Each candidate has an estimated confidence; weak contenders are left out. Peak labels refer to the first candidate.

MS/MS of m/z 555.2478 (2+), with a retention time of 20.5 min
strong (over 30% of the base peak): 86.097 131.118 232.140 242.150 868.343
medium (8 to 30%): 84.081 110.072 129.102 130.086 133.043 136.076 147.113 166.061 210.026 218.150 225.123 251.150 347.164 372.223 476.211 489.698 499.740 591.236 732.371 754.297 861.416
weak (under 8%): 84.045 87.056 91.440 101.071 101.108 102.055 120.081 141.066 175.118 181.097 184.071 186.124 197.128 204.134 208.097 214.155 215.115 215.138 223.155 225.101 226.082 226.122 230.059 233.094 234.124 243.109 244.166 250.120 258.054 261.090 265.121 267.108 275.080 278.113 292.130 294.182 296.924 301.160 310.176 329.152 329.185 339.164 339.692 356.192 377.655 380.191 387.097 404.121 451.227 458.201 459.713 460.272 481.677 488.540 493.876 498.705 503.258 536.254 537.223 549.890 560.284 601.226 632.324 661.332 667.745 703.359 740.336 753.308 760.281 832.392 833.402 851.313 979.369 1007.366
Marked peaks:
175.118 y1 +R
232.140 y2 +G
347.164 y3 +N[Deamidated]
476.211 y4 +E
591.236 y5 +D
754.297 y6 +Y
377.655 y6++
868.343 y7 +N
498.705 y8++ +Q
242.150 b2 +LQ
356.192 b3 +N
215.115 y2-NH3
458.201 y4-H2O
851.313 y7-NH3
979.369 y8-NH3
489.698 y8-H2O++
225.123 b2-NH3
339.164 b3-NH3
214.155 a2
243.109 internal QN
250.120 internal NY-CO
278.113 internal NY
84.045 E-H2O immonium
86.097 L/I immonium
87.056 N immonium
101.071 Q immonium
102.055 E immonium
136.076 Y immonium
Plausible peptides:
  LQNYDEN[Deamidated]GR: almost certain
Modifications: deamidation on N7 | Formula: C45H68N14O19 | Share of listed intensity explained: 47% | Protein's organism: Homo sapiens | Order taken from the database: none

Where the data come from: Species: Homo sapiens. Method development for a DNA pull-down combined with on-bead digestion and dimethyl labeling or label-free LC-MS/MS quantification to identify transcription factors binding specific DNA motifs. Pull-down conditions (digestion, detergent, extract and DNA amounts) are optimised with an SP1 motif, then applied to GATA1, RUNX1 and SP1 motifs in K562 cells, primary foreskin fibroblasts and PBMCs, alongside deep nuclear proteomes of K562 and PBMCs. Experimental condition: material: peripheral blood mononuclear cell nuclear extract; treatment: none (nuclear proteome); extract: nuclear extract, FASP digest; method: label-free, SAX fractionation; fraction: SAX pH 8. Enzyme: trypsin. Dissociation method: HCD.